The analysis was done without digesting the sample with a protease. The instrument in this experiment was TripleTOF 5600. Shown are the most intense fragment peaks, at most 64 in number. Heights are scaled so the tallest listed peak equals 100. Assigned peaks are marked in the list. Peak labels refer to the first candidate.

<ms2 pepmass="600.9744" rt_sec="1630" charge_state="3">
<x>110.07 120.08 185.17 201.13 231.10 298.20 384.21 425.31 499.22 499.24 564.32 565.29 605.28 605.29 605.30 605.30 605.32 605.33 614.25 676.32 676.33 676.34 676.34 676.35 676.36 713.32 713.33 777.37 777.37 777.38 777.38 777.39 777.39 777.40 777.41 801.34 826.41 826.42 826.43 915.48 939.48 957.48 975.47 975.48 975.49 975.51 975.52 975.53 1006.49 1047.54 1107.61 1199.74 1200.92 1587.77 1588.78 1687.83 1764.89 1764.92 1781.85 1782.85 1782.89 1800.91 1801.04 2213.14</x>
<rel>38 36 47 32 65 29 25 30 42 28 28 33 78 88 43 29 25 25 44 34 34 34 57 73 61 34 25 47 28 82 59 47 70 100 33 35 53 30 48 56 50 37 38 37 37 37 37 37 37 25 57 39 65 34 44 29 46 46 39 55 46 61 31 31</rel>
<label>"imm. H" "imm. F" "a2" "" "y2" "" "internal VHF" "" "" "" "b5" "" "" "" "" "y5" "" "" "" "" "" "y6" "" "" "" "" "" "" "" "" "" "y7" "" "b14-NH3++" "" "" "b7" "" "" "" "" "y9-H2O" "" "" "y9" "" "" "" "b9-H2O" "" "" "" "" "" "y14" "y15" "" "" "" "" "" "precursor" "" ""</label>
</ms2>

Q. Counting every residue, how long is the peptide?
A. Length: 16 residues.

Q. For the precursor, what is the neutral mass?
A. The expression (m/z − 1.00728) × 3 evaluates to 1799.901 Da.

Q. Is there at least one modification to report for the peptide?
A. No, nothing to report.

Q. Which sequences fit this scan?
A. IVDVHFDPTTAFRAPD
Probability: 0.99

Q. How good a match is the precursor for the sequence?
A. Theory gives m/z 600.9687; the error is then +9.5 ppm.

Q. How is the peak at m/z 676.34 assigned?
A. The peak at m/z 676.34 is y6: the last 6 residues (AFRAPD), charge 1+.

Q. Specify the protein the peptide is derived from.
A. Agrin (AGRN, O00468), residues 1203 to 1218.